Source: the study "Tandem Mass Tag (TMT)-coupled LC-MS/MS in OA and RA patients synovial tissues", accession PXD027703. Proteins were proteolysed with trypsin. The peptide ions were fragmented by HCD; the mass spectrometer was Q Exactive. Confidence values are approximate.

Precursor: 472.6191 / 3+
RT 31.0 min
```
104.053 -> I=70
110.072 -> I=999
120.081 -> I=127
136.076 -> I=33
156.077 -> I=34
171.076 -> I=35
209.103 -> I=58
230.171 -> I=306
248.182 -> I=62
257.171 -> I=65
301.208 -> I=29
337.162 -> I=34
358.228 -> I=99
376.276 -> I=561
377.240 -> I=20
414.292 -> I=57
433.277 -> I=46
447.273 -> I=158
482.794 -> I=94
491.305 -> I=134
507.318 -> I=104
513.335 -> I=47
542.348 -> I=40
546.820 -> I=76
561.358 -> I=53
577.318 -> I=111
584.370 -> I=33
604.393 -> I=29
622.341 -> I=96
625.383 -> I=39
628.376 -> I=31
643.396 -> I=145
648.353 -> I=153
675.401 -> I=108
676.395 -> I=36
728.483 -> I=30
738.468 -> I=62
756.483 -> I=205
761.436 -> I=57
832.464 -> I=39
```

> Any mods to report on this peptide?
Yes, report a TMT 6/10/11-plex tag on the N-terminus and a TMT 6/10/11-plex tag on K9.

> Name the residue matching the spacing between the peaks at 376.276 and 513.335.
The residue mass of histidine (H) is 137.059, which matches the gap of 137.059.

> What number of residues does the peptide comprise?
Number of residues: 9.

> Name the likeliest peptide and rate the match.
(tmt)-FAEALAAHK(tmt)
Match probability: 0.99

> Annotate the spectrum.
110.072 [immonium H], 120.081 [immonium F], 209.103 [AH internal], 230.171 [intact tag], 257.171 [y2 2+], 376.276 [y1], 377.240 [b1], 513.335 [y2], 577.318 [b3], 584.370 [y3], 648.353 [b4], 761.436 [b5], 832.464 [b6]

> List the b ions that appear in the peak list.
b1, b3, b4, b5 and b6.